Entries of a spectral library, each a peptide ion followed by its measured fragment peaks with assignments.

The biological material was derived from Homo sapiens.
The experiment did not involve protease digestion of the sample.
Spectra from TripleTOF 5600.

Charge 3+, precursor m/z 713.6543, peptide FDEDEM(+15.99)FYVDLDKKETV
120.08 100
129.10 13
129.11 16
191.12 9
217.08 13
217.09 10
217.10 18
226.12 7
235.10 19 a2
235.11 19
235.15 7
245.08 19
263.10 26 b2
267.11 9
267.12 8
271.14 7
277.08 8
283.15 8
392.11 7
392.15 9 b3
451.22 7
476.26 10 y4
479.27 10
487.25 9
503.13 8
600.32 7
604.36 7
604.37 8 y5
636.20 8
739.28 6
816.89 7 y13++
830.41 7
832.48 15 y7
929.51 7 y8-H2O
947.49 12
947.51 22 y8
1046.56 13 y9
1209.62 11 y10
1356.66 8
1503.72 9
1503.75 7 y12
1747.73 6
1747.78 15
1747.80 11 y14
1747.85 9
1857.81 9
1857.88 12
1875.80 16
1875.83 33
1875.88 13
1876.86 17 y15
1990.82 22
1990.84 16
1990.87 27
1990.91 13
2137.32 13
2137.91 9
2137.96 43
2138.05 15
2138.13 9
2138.87 16
2138.91 45
2428.24 9
2813.64 7
Assignment confidence: almost certain